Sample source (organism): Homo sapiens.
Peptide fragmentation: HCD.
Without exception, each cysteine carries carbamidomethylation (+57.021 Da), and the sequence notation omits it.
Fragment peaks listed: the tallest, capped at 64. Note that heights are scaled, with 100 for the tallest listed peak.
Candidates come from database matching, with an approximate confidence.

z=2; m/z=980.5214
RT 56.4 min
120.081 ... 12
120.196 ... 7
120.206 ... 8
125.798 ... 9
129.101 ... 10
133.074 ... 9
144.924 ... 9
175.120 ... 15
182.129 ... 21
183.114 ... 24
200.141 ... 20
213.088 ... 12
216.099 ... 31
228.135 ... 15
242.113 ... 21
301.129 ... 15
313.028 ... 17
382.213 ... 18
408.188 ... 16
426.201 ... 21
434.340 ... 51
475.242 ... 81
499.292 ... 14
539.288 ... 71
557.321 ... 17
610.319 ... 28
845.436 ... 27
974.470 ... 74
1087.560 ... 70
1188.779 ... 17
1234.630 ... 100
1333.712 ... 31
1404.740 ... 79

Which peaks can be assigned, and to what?
120.081 is immonium F, 175.120 is y1, 200.141 is a2, 216.099 is int. SQ, 228.135 is b2, 426.201 is b4-NH3, 475.242 is y3, 539.288 is b5-NH3, 610.319 is b6-NH3, 845.436 is y7, 974.470 is y8, 1087.560 is y9, 1234.630 is y10, 1333.712 is y11, 1404.740 is y12

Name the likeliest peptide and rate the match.
QVSQLAVFIEAALDYHR
Certainty: 99%

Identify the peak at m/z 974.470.
m/z 974.470 = y8; the last 8 residues (EAALDYHR), charge 1+.

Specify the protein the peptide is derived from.
Endophilin-A3 (SH3GL3, Q99963), residues 211 to 227.

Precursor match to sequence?
The m/z should be 980.5180 in theory, so the error is +3.5 ppm.

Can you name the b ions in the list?
b2.